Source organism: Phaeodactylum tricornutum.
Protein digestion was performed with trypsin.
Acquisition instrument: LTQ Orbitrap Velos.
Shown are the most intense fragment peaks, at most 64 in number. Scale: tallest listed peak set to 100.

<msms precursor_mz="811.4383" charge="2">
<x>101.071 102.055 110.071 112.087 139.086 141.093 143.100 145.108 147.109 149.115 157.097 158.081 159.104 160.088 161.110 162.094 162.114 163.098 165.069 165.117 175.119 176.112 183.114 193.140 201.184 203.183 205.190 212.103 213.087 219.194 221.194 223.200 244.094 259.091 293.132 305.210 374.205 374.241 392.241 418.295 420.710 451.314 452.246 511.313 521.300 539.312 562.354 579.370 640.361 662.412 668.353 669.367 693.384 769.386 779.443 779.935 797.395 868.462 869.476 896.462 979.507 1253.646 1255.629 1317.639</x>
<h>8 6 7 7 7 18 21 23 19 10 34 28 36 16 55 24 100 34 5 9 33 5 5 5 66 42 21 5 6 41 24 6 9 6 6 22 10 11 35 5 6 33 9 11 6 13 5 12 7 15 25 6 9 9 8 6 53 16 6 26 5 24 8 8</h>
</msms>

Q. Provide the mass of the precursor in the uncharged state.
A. A neutral mass of 1620.862 Da follows from (m/z − 1.00728) × 2.

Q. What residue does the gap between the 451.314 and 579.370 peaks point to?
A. The distance between the peaks is 128.056, which fits the residue mass of glutamine (Q), 128.059.

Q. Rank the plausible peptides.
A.
1) (itraq8)-SFEEVM(ox)QK(itraq8), probability 0.99

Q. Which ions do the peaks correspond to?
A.
| m/z | ion |
|---|---|
| 101.071 | immonium Q |
| 102.055 | immonium E |
| 305.210 | intact tag |
| 392.241 | b1 |
| 451.314 | y1 |
| 511.313 | a2 |
| 521.300 | b2-H2O |
| 539.312 | b2 |
| 562.354 | y2-NH3 |
| 579.370 | y2 |
| 640.361 | a3 |
| 662.412 | y3-CH4SO |
| 668.353 | b3 |
| 797.395 | b4 |
| 868.462 | a5 |
| 896.462 | b5 |

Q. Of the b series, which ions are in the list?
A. b1, b2, b3, b4 and b5.

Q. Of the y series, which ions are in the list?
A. y1 and y2.

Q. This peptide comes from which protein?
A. Carbamoyl-phosphate synthase (glutamine-hydrolyzing) (PTTT1_LOCUS19455, A0A8J9TBH4), residues 632 to 639.

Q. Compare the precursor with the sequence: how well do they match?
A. m/z calculated: 811.4394. Resulting error: -1.4 ppm.